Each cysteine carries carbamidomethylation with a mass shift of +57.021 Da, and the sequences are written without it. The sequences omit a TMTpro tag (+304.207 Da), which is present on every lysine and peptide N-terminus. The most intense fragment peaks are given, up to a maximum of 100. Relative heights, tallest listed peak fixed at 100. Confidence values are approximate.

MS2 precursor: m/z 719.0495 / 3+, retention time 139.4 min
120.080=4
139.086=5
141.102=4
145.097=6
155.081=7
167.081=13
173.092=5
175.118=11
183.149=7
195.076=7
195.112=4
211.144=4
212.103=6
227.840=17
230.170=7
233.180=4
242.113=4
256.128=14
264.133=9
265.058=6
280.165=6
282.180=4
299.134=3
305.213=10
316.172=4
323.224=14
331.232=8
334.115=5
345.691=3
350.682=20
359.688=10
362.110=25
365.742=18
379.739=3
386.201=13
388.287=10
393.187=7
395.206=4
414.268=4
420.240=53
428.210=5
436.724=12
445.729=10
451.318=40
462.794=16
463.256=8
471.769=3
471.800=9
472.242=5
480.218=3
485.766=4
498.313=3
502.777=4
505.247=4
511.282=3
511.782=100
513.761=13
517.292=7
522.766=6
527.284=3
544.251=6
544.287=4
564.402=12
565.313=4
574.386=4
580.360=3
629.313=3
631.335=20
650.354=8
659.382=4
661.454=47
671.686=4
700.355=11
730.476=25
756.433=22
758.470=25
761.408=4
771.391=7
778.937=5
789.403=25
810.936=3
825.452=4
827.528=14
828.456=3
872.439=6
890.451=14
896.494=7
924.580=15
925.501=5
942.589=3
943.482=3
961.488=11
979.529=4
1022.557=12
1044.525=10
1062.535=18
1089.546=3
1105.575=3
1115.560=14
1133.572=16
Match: DPNSATATAPPS(+79.97)PLK (confidence 0.99)
Elemental formula: C79[13C]14H154N19[15N]4O32P | Theoretical neutral mass: 2154.1219 Da | Mass error: +2.2 ppm | Bond coverage: 13 of 14 | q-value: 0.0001 | Protein match: Ras-responsive element-binding protein 1 (RREB1, Q92766) | Taxon: Homo sapiens
Fragment matches:
ion	m/z
y1	451.318
y2	564.402
y3	661.454
y3^2+	331.232
y4	828.456
y5	925.501
y5^2+	463.256
y6	1022.557
y6^2+	511.782
b1	420.240
b2	517.292
b3	631.335
b5	789.403
b6	890.451
b7	961.488
b8	1062.535
b9	1133.572
y4-H3PO4	730.476
y4-H3PO4^2+	365.742
y5-H3PO4	827.528
y5-H3PO4^2+	414.268
y6-H3PO4	924.580
y6-H3PO4^2+	462.794
y6-H2O^2+	502.777
y7-H3PO4^2+	498.313
b4-H2O	700.355
b5-H2O	771.391
b6-H2O	872.439
b7-H2O	943.482
b8-H2O	1044.525
b9-H2O	1115.560
a5	761.408
a9	1105.575
int. AT-CO	145.097
int. AT-H2O	155.081
int. AT	173.092
int. PL-CO	183.149
int. PP	195.112
int. PL	211.144
int. PN	212.103
int. PS(+79.97)	265.058
int. PNS	299.134
int. PPS(+79.97)	362.110
cleaved tag	305.213

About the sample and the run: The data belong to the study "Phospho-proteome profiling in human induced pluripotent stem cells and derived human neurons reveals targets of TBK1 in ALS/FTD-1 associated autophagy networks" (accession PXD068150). Sample from Homo sapiens. Sample details: method: TMTpro 18-plex, Orbitrap HCD MS2. Proteins were subjected to digestion with trypsin. Fragmentation type: HCD.